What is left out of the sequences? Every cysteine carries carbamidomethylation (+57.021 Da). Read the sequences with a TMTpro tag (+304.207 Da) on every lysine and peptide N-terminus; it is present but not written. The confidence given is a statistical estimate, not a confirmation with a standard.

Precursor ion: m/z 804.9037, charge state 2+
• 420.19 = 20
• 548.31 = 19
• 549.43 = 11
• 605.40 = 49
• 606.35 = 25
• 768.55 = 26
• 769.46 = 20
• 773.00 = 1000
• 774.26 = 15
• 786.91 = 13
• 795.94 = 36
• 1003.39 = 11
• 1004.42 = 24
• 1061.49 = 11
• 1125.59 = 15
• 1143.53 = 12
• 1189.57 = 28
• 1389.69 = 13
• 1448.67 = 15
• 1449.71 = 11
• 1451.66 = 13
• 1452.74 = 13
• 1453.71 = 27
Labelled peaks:
1189.57: y10
420.19: b1 +D
1143.53: b8
795.94: precursor-H2O++
Candidate sequences: {"DTM(+15.99)FASAVYQR": "60%"}
Precursor neutral mass: 1607.793 Da

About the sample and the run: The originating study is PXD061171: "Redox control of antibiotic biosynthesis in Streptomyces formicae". This one is from Streptomyces formicae. Proteins were cut into peptides with trypsin. Instrument: Orbitrap Eclipse (fragmentation by CID). The fragment scans are low resolution (about ±0.5 m/z).